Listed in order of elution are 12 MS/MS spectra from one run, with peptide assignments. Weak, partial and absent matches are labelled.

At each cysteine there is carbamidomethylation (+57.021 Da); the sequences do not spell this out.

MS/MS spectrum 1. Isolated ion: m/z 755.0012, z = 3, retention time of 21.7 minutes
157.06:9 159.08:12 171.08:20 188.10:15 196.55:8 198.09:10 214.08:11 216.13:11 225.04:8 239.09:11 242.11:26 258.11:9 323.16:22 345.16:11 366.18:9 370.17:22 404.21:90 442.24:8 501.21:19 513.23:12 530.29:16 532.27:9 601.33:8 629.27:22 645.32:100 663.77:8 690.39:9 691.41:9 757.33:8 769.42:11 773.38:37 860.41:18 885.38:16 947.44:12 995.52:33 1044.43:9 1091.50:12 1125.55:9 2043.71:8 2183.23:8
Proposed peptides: {"GAP(ox)GAMGAQGATGESGSSGAP(ox)GAP(ox)GSK": "70%"}
Peak assignments: TG internal (159.08) | P(ox)G internal (171.08) | y2-H2O (216.13) | b3 (242.11) | P(ox)GS internal (258.11) | y7++ (323.16) | b5 (370.17) | y4 (404.21) | b6 (501.21) | y6 (532.27) | b8 (629.27) | y7 (645.32) | b9 (757.33) | y9 (773.38) | y10 (860.41) | b11 (885.38) | y11 (947.44) | y13 (1091.50)

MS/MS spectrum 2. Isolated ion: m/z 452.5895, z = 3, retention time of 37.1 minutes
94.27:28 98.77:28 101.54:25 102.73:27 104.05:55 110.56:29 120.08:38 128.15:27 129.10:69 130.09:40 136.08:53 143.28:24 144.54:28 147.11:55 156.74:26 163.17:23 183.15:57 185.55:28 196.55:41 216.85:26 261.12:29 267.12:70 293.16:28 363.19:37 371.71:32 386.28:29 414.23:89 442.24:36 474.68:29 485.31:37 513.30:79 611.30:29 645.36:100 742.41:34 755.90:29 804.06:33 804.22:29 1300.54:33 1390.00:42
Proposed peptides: {"KADVVTPN(deam)GLNVK": "85%", "KADVVTPNGLN(deam)VK": "10%"}
Localization is not certain.
Calculated mass: 1354.7456 Da
Error: +0.8 ppm
Protein's organism: Sparus aurata
Peak assignments for the first candidate: y1-H2O (129.10) | y1-NH3 (130.09) | y1 (147.11) | y7++ (371.71) | b4 (414.23) | a5 (485.31) | b5 (513.30) | y6 (645.36) | y7 (742.41)

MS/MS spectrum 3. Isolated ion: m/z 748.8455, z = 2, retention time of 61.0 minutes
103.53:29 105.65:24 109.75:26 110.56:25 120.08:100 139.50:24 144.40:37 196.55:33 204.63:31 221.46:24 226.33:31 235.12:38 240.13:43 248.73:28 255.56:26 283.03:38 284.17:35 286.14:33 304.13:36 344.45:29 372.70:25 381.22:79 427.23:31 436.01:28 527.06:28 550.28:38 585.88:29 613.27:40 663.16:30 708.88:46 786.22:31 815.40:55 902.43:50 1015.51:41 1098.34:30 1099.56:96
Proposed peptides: {"SSFCLSN(deam)GVYPHK": "70%"}
Peak assignments: Imm-F (120.08) | y2 (284.17) | b3-H2O (304.13) | y3 (381.22) | y7 (815.40) | y8 (902.43) | y9 (1015.51)

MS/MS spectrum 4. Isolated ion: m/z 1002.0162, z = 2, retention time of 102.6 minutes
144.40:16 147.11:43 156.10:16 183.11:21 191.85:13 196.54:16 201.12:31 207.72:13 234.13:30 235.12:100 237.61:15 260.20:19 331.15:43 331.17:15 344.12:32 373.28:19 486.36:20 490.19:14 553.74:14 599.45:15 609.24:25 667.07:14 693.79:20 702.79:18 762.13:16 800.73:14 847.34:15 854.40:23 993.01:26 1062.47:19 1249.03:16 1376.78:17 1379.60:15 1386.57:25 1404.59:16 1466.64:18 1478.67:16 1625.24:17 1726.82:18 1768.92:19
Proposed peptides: {"HPNYN(deam)GYTINNDILLIK": "95%"}
Calculated mass: 2002.0160 Da
Error: +0.9 ppm
Peak assignments: y1 (147.11) | b2 (235.12) | y2 (260.20) | b3-H2O (331.15) | NND internal (344.12) | y3 (373.28) | y4 (486.36) | PNYN(deam) internal (490.19) | y5 (599.45) | b5-H2O (609.24) | b12-H2O++ (693.79) | b12++ (702.79) | b7 (847.34) | prec-H2O++ (993.01) | y12 (1376.78) | b12-H2O (1386.57) | b12 (1404.59) | b15-NH3 (1726.82) | y15 (1768.92)

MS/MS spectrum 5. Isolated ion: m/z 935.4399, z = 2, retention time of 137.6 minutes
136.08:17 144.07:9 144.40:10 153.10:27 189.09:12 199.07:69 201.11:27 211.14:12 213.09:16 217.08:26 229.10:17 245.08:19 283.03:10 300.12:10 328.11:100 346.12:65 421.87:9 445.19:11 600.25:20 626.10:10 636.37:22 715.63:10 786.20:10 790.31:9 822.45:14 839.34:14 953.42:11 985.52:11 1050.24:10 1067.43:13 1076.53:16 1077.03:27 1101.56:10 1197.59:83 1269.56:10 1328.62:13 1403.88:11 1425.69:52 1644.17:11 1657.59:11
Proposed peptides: {"DTEVPMPDYWGGYIVK": "99%"}
Calculated mass: 1868.8655 Da
Error: -0.1 ppm
Protein's organism: Sparus aurata
Peak assignments: Imm-Y (136.08) | a2 (189.09) | b2-H2O (199.07) | PM-CO internal (201.11) | PD internal (213.09) | b2 (217.08) | PM internal (229.10) | b3-H2O (328.11) | b3 (346.12) | b4 (445.19) | y6 (636.37) | y7 (822.45) | y8 (985.52) | y10 (1197.59) | y11 (1328.62) | y12 (1425.69)

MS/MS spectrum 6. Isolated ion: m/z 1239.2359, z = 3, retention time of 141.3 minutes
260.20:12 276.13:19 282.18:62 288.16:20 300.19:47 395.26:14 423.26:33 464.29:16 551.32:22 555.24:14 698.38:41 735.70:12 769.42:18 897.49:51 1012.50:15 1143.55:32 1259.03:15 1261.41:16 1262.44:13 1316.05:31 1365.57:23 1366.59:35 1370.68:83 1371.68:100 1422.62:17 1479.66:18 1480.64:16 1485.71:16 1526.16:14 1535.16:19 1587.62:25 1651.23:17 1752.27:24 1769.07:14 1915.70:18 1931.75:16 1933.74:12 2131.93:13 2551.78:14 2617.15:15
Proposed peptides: {"VSLSEQNLVDCSRPEGNEGCNGGLMDQAFQYIK": "90%"}
Calculated mass: 3714.6712 Da
Error: +3.9 ppm
Peak assignments: y2 (260.20) | FQ internal (276.13) | b3-H2O (282.18) | SLS internal (288.16) | b3 (300.19) | y3 (423.26) | y4 (551.32) | y5 (698.38) | y6 (769.42) | y7 (897.49) | y8 (1012.50) | y9 (1143.55) | y12 (1370.68) | y12 M+1 (1371.68) | y26++ (1479.66)

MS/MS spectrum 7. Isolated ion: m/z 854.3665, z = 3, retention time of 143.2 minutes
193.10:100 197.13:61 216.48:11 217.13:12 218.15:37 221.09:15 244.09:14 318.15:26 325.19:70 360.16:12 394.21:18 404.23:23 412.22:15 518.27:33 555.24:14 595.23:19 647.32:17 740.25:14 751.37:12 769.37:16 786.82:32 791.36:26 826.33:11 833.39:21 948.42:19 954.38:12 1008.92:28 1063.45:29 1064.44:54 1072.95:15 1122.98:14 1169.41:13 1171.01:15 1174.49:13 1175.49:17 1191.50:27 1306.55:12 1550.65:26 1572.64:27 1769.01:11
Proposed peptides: {"GYPVQSIEDPFDQDDWENWAK plus a sodium ion in place of a proton (+21.982 Da), site not determined": "90%"}
Protein's organism: Sparus aurata
Peak assignments: a2 (193.10) | PV internal (197.13) | y2 (218.15) | b2 (221.09) | DQ internal (244.09) | b3 (318.15) | PVQ internal (325.19) | DPF internal (360.16) | y3 (404.23) | PVQS internal (412.22) | y4 (518.27) | y5 (647.32) | y6 (833.39) | y7 (948.42) | y16++ (1008.92) | y8 (1063.45) | y17-NH3++ (1064.44) | y17++ (1072.95) | y19++ (1171.01) | y9-NH3 (1174.49) | y9-NH3 M+1 (1175.49) | y9 (1191.50) | y10 (1306.55) | y12 (1550.65)

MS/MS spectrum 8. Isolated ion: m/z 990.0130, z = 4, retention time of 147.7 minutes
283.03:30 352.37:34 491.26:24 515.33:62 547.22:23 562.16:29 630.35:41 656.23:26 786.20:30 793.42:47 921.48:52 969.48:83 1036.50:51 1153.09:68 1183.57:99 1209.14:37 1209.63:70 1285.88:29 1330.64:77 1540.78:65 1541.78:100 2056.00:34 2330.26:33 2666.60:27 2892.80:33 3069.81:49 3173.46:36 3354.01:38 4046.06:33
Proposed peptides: {"VFVAHGGTN(deam)GVQEAIYHGVPVLGIPLFFDQYDNLLR": "85%", "VFVAHGGTNGVQ(deam)EAIYHGVPVLGIPLFFDQYDNLLR": "5%"}
Calculated mass: 3956.0261 Da
Error: -0.8 ppm
Protein's organism: Sparus aurata
Peak assignments for the first candidate: y4 (515.33) | y5 (630.35) | y6 (793.42) | y7 (921.48) | b19++ (969.48) | y8 (1036.50) | y9 (1183.57) | b24++ (1209.14) | b24++ M+1 (1209.63) | y10 (1330.64) | y12 (1540.78) | y12 M+1 (1541.78)

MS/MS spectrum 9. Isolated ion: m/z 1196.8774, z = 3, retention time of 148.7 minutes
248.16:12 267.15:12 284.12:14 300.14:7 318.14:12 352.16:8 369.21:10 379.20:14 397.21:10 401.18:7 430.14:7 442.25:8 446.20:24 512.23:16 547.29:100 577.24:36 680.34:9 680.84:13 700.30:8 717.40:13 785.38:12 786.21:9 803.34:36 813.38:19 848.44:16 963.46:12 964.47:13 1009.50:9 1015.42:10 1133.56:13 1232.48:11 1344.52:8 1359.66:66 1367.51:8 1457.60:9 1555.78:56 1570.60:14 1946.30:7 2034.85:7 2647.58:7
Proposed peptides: {"PGYQMPEPDGCSSYFFGLPVPEGLDMGIPAMTK": "90%"}
Calculated mass: 3587.6121 Da
Error: -0.5 ppm
Protein's organism: Sparus aurata
Peak assignments: y2 (248.16) | PEG internal (284.12) | b3-H2O (300.14) | b3 (318.14) | FFG internal (352.16) | y3 (379.20) | PEGL internal (397.21) | PAMT internal (401.18) | PDGC internal (430.14) | b4 (446.20) | PEGLD internal (512.23) | y5 (547.29) | b5 (577.24) | y13++ (680.34) | y13++ M+1 (680.84) | y7 (717.40) | b7 (803.34) | y8 (848.44) | y9 (963.46) | y9 M+1 (964.47) | b9 (1015.42) | y11 (1133.56) | y13 (1359.66) | y15 (1555.78)

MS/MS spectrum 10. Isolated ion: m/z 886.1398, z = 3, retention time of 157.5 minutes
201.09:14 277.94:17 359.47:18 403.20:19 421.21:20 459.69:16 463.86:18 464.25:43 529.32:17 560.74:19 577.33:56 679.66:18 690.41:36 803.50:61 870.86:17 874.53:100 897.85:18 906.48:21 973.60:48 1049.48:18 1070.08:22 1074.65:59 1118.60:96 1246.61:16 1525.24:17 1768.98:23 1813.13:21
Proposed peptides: {"VGYTPDVLTDSVAELTVALLLTTSR and a sodium ion in place of a proton (+21.982 Da), position not fixed by the fragments": "40%"}
Peak assignments: AE internal (201.09) | b4-H2O (403.20) | b4 (421.21) | y4 (464.25) | y5 (577.33) | y6 (690.41) | y7 (803.50) | y8 (874.53) | y17++ (906.48) | y9 (973.60) | y20++ (1070.08) | y10 (1074.65) | y21++ (1118.60)

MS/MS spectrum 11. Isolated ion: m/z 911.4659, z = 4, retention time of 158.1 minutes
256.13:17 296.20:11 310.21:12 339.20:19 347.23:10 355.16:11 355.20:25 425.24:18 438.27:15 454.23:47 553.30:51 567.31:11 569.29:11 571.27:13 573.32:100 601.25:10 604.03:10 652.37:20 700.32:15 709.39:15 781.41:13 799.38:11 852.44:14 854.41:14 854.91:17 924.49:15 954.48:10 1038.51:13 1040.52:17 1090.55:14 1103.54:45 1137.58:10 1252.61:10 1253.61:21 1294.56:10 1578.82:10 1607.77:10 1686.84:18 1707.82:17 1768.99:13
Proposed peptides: {"VDPAAVVEAAAEEVLVTATVPLVDASPGNFDPEVTK, carrying a sodium ion in place of a proton (+21.982 Da) at an undetermined site": "40%"}
Peak assignments: ASP internal (256.13) | VPL internal (310.21) | PAAV internal (339.20) | y3 (347.23) | DPAA internal (355.16) | PAAVV internal (438.27) | b5 (454.23) | b6 (553.30) | PAAVVE internal (567.31) | y5 (573.32) | b7 (652.37) | b8 (781.41) | b9 (852.44) | y16++ (854.41) | y16++ M+1 (854.91) | y18++ (954.48) | y20++ (1040.52) | y10 (1103.54) | y22-H2O++ (1137.58) | b13 (1252.61) | y16 (1707.82)

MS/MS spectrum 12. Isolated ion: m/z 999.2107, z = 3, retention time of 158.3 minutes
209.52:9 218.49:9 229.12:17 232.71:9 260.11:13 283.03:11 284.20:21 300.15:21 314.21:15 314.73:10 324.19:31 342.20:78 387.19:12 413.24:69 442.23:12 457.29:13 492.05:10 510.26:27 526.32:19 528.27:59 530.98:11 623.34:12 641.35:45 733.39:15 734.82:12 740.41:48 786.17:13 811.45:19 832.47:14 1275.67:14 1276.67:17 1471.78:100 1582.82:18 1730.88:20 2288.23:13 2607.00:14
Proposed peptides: {"(fo)-ISLADLVAIVEIMQPVGTGLDVFEGRPK": "40%"}
Peak assignments: b2 (229.12) | MQ internal (260.11) | LVA internal (284.20) | LAD internal (300.15) | a3 (314.21) | b3-H2O (324.19) | b3 (342.20) | SLAD internal (387.19) | b4 (413.24) | y4 (457.29) | b5-H2O (510.26) | b5 (528.27) | b6-H2O (623.34) | b6 (641.35) | y6 (733.39) | b7 (740.41) | b8 (811.45) | y7 (832.47) | y12 (1275.67) | y12 M+1 (1276.67) | y14 (1471.78) | y15-NH3 (1582.82) | y16 (1730.88)

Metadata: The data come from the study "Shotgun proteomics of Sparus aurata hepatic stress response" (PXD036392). Sample species: Sparus aurata. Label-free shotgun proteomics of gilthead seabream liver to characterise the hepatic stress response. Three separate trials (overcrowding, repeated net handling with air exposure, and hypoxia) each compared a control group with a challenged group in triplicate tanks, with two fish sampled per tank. enzyme=trypsin. Mass spectrometer used: Q Exactive.